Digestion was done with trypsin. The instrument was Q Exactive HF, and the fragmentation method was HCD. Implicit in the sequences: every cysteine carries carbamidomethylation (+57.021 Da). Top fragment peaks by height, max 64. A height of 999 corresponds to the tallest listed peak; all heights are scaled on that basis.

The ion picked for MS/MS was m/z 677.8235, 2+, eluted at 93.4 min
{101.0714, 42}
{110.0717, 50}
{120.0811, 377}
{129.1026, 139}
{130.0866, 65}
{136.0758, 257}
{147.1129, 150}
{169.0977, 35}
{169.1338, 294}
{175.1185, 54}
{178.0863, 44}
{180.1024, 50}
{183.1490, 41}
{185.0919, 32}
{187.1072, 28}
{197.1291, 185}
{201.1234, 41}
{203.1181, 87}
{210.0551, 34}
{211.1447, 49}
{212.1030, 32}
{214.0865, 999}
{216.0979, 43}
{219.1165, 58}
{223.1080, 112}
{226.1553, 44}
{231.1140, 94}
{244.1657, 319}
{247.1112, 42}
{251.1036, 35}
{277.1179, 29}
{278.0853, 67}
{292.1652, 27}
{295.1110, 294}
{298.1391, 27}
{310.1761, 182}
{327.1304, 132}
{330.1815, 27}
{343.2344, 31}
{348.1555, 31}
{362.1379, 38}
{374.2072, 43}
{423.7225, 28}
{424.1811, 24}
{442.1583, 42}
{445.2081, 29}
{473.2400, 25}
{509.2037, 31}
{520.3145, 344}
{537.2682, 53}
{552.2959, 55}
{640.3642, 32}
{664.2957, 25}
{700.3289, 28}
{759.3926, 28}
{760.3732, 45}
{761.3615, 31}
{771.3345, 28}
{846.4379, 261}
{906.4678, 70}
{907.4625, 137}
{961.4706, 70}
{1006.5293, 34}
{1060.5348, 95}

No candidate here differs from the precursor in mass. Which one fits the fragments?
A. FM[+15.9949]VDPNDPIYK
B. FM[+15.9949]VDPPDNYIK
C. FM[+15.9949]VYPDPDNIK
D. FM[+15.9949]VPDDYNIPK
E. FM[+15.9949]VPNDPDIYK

FM[+15.9949]VDPNDPIYK, listed as A.

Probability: 0.99
Explained peaks: 120.0811 is immonium F, 129.1026 is y1-H2O, 130.0866 is y1-NH3, 136.0758 is immonium Y, 147.1129 is y1, 231.1140 is b2-CH4SO, 292.1652 is y2-H2O, 295.1110 is b2, 310.1761 is y2, 327.1304 is int. DPN, 330.1815 is b3-CH4SO, 362.1379 is int. M[+15.9949]VD, 374.2072 is int. PIY, 423.7225 is y7^2, 424.1811 is int. PNDP, 442.1583 is int. DPND, 445.2081 is b4-CH4SO, 509.2037 is b4, 520.3145 is y4, 537.2682 is int. PNDPI, 700.3289 is int. PNDPIY, 771.3345 is b7-CH4SO, 846.4379 is y7, 961.4706 is y8, 1060.5348 is y9